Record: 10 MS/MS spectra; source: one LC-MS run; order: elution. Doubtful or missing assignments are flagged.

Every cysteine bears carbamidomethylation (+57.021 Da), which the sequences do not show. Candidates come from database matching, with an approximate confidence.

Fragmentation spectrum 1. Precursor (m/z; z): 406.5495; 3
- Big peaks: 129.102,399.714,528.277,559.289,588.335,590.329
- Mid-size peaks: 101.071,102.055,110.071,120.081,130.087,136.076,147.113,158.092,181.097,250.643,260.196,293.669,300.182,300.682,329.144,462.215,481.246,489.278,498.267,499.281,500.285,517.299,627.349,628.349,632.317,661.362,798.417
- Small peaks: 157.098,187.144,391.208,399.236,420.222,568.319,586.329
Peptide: RM(ox)SALGPGGLSR
How sure: very likely, 90%
Theoretical neutral mass: 1216.6346 Da; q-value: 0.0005; Measured neutral mass: 1216.627 Da
Assignments: y1-NH3 (158.092) | y6++ (293.669) | b4 (462.215) | y5 (489.278) | y6-H2O (568.319) | y6 (586.329) | b6 (632.317)
Probable second peptide in the scan: LREEVAEQIK (3+, m/z 405.56): y1 (147.113) | y2 (260.196) | b3 (399.236) | y4 (517.299) | b4 (528.277) | y5 (588.335) | b5 (627.349)

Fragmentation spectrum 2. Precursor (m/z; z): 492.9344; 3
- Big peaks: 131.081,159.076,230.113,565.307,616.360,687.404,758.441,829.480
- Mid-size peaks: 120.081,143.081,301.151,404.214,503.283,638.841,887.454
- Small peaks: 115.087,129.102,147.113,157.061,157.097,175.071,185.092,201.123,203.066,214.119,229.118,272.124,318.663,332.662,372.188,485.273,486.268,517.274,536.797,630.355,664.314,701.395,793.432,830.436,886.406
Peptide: VENEVIGIHPQNK
How sure: very likely, 90%
Theoretical neutral mass: 1475.7732 Da; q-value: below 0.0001; Source protein: Pyridine nucleotide-disulfide oxidoreductase (DWX27_07915, A0AAQ0RTG6); Protein's organism: Bacteroides intestinalis; Measured neutral mass: 1475.781 Da
Assignments: y1-H2O (129.102) | y2++ (131.081) | y1 (147.113) | a2 (201.123) | b2 (229.118) | y3-NH3 (372.188) | y4 (486.268) | y7 (793.432)
Probable second peptide in the scan: VGDVVNVER (2+, m/z 493.77): b2 (157.097) | b3 (272.124) | y4 (517.274) | y7 (830.436) | y8 (887.454)

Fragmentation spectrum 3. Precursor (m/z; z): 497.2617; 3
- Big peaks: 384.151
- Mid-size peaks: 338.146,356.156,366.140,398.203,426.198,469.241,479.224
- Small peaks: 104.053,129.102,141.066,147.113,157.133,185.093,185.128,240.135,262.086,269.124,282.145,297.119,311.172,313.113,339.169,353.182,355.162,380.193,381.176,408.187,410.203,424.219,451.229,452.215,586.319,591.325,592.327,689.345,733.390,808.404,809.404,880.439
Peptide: LGNKGDECAITAIK
How sure: toss-up, 60%
Not ruled out: MNLSNLKPAEGSTK (long shot, 10%)
The evidence is split between these peptides.
Measured neutral mass: 1488.763 Da
Assignments for the first candidate: y1-H2O (129.102) | y1 (147.113)

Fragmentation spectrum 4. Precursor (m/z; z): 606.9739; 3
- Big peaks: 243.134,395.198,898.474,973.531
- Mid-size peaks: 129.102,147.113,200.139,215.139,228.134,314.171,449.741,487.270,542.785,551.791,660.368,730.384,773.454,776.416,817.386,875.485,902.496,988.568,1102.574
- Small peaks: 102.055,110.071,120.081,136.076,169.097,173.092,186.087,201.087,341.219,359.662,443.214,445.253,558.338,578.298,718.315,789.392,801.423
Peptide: ANDIKVEQEDVVNM(ox)AK
How sure: very likely, 85%
Theoretical neutral mass: 1817.8829 Da; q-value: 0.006; Measured neutral mass: 1817.900 Da
Assignments: Imm-E (102.055) | y1-H2O (129.102) | y1 (147.113) | b2 (186.087) | y2-H2O (200.139) | b8++ (449.741) | y5 (578.298) | b8 (898.474)

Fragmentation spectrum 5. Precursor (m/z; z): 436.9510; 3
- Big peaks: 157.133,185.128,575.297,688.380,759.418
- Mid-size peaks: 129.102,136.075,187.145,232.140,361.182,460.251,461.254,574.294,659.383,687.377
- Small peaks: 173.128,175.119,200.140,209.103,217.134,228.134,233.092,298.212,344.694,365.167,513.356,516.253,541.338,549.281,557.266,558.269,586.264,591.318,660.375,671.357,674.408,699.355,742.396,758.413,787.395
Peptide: VKAGEVIVKIPR
How sure: toss-up, 45%
Not ruled out: VKAGEVLVKIPR (toss-up, 45%)
These differ only by I and L, which have the same mass.
Measured neutral mass: 1307.831 Da
Assignments for the first candidate: y1 (175.119) | y4 (513.356) | y10++ (541.338)
Probable second peptide in the scan: LALNVEGR (2+, m/z 436.25): b2 (185.128) | y2 (232.140) | b3 (298.212) | y3 (361.182) | y4 (460.251) | y5 (574.294) | y6 (687.377) | y7 (758.413)

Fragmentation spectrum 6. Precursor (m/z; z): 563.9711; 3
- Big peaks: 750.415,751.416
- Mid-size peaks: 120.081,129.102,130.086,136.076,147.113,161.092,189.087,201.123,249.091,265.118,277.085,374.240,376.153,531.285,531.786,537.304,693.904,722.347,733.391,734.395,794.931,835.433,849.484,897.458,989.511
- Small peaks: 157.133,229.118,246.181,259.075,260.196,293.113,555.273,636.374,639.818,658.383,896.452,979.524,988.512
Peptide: TSDAEVEKVLRSEVK
How sure: very likely, 90%
Theoretical neutral mass: 1688.8945 Da; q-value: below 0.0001; Measured neutral mass: 1688.891 Da
Assignments: y1-H2O (129.102) | y1-NH3 (130.086) | y1 (147.113) | a2 (161.092) | b2 (189.087) | y2 (246.181) | y11++ (658.383) | y12++ (693.904) | y13++ (751.416) | y14++ (794.931)

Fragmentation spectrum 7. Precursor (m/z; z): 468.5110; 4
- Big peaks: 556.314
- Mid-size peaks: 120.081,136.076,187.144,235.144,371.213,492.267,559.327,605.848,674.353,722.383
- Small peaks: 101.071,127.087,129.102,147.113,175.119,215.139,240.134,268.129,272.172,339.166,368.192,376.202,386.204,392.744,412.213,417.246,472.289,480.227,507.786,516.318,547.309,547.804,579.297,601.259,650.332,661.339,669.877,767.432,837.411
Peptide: VGGATFQVPTEIRPDRK
How sure: very likely, 90%
Theoretical neutral mass: 1870.0061 Da; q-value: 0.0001; Measured neutral mass: 1870.015 Da
Assignments: Imm-Q (101.071) | Imm-F (120.081) | a2 (129.102) | y1 (147.113) | b5-H2O (368.192) | y9+++ (371.213) | b5 (386.204) | y6++ (392.744) | y8++ (507.786) | y9-H2O++ (547.309) | y9-NH3++ (547.804) | y9++ (556.314) | y10++ (605.848) | b7 (661.339) | y11++ (669.877)

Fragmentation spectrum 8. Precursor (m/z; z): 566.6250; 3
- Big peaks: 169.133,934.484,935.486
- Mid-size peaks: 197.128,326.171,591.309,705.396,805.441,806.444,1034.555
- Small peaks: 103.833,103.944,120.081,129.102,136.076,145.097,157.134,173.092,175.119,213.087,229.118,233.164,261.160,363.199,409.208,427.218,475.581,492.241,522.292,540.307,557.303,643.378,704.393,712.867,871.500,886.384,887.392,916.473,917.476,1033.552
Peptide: TATPDQAQEIHAFIR
How sure: very likely, 85%
Theoretical neutral mass: 1696.8533 Da; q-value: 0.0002; Source protein: Triosephosphate isomerase (tpiA, A0A139LST5); Protein's organism: Bacteroides intestinalis; Measured neutral mass: 1696.853 Da
Assignments: Imm-F (120.081) | a2 (145.097) | b2 (173.092) | y1 (175.119) | y12+++ (475.581) | y5 (643.378) | y12++ (712.867)

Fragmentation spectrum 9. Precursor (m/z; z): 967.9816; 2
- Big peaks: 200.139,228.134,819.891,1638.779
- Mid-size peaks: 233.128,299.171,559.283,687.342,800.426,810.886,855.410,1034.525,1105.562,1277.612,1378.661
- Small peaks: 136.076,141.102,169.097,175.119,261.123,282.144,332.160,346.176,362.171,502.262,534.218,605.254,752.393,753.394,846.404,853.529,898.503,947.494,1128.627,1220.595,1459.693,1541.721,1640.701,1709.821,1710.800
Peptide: YTVLTSTGNNYIFGAGEK
How sure: toss-up, 60%
Not ruled out: VQYPWMEKRGTNVNGR (long shot, 15%)
The evidence is split between these peptides.
Measured neutral mass: 1933.949 Da
Assignments for the first candidate: Imm-Y (136.076) | b3-H2O (346.176)
Probable second peptide in the scan: NIAPYTGDASFLQGPTER (2+, m/z 968.97): y1 (175.119) | b2 (228.134) | b3 (299.171) | y4 (502.262) | b5 (559.283) | y6 (687.342) | y7 (800.426) | y8 (947.494) | y9 (1034.525) | y10 (1105.562) | y11 (1220.595) | y12 (1277.612) | b13 (1378.661) | y14 (1541.721) | y15 (1638.779) | y16 (1709.821)

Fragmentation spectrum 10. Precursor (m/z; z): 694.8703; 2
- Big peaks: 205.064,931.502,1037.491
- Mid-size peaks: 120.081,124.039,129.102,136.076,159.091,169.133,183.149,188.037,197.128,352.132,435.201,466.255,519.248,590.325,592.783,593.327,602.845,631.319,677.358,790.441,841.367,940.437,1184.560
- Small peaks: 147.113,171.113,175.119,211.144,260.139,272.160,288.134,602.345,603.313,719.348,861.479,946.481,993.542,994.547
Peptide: AVTWPTICALTR
How sure: very likely, 90%
Theoretical neutral mass: 1387.7282 Da; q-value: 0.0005; Measured neutral mass: 1387.726 Da
Assignments: Imm-W (159.091) | b2 (171.113) | y1 (175.119) | b3 (272.160) | y8++ (466.255) | y8 (931.502)
Probable second peptide in the scan: GM(ox)FPVFCVCAGK (2+, m/z 694.81): y1 (147.113) | b2 (205.064) | b3 (352.132) | y4 (435.201) | y7 (841.367) | y8 (940.437) | y9 (1037.491) | y10 (1184.560)

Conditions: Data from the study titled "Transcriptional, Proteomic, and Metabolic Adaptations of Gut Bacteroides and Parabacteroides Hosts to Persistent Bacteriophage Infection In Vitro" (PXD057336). Digestion was done with trypsin. Acquisition details: instrument Orbitrap Exploris 480, fragmentation HCD.